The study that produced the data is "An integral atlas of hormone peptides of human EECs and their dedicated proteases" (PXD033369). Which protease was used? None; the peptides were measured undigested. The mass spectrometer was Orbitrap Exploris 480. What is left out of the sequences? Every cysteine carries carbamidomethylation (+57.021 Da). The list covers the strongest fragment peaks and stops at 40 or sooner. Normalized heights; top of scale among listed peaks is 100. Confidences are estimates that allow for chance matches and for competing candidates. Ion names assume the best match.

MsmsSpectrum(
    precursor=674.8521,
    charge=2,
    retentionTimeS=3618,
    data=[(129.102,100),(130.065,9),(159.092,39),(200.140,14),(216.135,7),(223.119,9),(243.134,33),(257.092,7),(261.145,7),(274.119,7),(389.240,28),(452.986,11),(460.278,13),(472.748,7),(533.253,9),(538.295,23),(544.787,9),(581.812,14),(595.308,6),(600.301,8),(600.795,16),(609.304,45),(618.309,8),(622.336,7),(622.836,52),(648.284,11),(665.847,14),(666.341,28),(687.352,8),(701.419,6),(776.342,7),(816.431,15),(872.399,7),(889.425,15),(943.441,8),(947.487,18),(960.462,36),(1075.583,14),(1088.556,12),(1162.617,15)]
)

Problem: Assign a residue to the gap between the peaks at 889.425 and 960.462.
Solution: Gap: 71.037 | Match: alanine (A) | Residue mass: 71.037

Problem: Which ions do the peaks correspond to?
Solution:
- 159.092: imm. W
- 200.140: int(AK)
- 216.135: int(SK)
- 243.134: y2-H2O
- 261.145: y2
- 274.119: b2
- 389.240: y3
- 460.278: y4
- 533.253: b4
- 538.295: y9²⁺
- 544.787: b9²⁺
- 581.812: y10²⁺
- 600.301: b10-H2O²⁺
- 600.795: b10-NH3²⁺
- 609.304: b10²⁺
- 648.284: b5
- 665.847: prec-H2O²⁺
- 666.341: prec-NH3²⁺
- 701.419: y6
- 776.342: b6
- 872.399: b7-NH3
- 889.425: b7
- 943.441: b8-NH3
- 947.487: y8
- 960.462: b8
- 1075.583: y9
- 1088.556: b9
- 1162.617: y10

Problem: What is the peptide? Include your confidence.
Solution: WSKMDQLAKEL - 0.99

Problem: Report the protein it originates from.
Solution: Chromogranin-A (CHGA, P10645), residues 342 to 352.

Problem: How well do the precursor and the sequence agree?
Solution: The theoretical value, m/z 674.8501, yields a relative error of +2.9 ppm.